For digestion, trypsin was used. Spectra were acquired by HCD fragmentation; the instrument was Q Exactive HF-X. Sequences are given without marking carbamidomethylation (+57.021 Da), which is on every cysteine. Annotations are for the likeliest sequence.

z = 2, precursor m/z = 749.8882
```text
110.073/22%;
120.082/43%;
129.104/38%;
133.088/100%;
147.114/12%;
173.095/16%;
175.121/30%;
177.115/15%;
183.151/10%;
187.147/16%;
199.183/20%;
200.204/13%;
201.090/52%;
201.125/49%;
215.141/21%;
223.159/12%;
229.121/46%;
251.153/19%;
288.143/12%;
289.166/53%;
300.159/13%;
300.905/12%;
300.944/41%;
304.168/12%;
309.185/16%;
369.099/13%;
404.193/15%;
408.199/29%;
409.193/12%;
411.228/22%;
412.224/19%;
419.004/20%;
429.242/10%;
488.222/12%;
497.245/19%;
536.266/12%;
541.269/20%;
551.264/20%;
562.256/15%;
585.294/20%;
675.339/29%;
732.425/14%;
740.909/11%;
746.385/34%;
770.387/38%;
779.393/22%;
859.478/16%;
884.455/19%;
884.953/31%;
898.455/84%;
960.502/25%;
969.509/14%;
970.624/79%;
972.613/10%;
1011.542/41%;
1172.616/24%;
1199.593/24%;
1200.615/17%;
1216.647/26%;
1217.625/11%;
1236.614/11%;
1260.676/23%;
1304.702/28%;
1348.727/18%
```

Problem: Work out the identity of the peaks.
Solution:
* 175.12 = y1
* 289.17 = y3
* 404.19 = y4
* 551.26 = y5
* 898.46 = y8
* 1011.54 = y9
* 1199.59 = y11
* 201.09 = b2
* 300.16 = b3
* 488.22 = b5
* 173.10 = a2
* 288.14 = VGM internal
* 120.08 = immonium F

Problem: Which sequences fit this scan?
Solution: AEVGMIFSIFN[Deamidated]GGR
ID confidence: 90%
Next best: nothing close

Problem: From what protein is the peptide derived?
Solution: DUF975 family protein (RAK27_07350, A0AAW9JSH1, Carnobacterium maltaromaticum), residues 79 to 92.

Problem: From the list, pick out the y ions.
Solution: y1, y3, y4, y5, y8, y9 and y11.

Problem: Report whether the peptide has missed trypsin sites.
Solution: There are none.